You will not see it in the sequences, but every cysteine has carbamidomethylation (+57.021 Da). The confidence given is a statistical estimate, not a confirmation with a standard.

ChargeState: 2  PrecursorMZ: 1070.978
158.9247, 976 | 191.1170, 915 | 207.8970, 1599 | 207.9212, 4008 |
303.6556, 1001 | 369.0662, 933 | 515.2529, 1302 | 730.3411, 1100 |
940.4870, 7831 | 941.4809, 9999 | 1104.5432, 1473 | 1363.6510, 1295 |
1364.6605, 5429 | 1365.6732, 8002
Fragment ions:
- a(2), 191.1170
- y(4), 515.2529
- y(6), 730.3411
- y(8), 940.4870
- y(11), 1363.6510
Plausible peptides:
* FAGEEDEPYYPINTPENR (prob. 60%)

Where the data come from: This one is from Amycolatopsis mediterranei S699. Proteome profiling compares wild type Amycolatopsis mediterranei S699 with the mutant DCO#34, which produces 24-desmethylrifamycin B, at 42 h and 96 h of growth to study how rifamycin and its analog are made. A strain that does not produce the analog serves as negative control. Experimental condition: material: cells. Proteins were cut into peptides with trypsin. The mass spectrometer used for acquisition was Q Exactive.